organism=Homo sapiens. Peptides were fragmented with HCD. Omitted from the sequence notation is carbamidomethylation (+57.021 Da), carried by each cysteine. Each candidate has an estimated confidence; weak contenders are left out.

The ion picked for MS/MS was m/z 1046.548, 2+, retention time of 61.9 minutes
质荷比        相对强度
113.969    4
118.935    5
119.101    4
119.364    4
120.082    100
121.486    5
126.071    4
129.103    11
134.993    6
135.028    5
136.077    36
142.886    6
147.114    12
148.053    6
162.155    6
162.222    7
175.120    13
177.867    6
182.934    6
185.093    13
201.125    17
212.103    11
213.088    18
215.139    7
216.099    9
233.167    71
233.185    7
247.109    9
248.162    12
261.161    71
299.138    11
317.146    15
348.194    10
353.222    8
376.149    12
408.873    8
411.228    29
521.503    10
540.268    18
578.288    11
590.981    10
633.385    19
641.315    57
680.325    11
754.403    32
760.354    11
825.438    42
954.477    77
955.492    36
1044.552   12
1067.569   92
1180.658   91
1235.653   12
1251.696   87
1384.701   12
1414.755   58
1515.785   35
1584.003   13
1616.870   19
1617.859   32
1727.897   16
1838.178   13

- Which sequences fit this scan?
  FLSQTTYALIEAITEYTK
Estimated confidence: near certain
Other possibilities: nothing close

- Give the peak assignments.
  [(120.082, "immonium F"), (1067.569, "y9"), (1180.658, "y10"), (1251.696, "y11"), (954.477, "y8"), (261.161, "b2"), (233.167, "a2"), (1414.755, "y12"), (641.315, "y5"), (825.438, "y7"), (136.077, "immonium Y"), (1515.785, "y13"), (754.403, "y6"), (411.228, "y3"), (1616.870, "y14"), (540.268, "y4"), (201.125, "int. LS"), (1727.897, "y15-NH3"), (317.146, "int. SQT"), (147.114, "y1"), (248.162, "y2"), (129.103, "y1-H2O"), (299.138, "int. SQT-H2O"), (348.194, "b3"), (216.099, "int. SQ"), (215.139, "int. IT")]

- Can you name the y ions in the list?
  y1, y2, y3, y4, y5, y6, y7, y8, y9, y10, y11, y12, y13 and y14.

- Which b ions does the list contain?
  b2 and b3.

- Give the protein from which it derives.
  Diablo IAP-binding mitochondrial protein (DIABLO, Q9NR28), residues 88 to 105.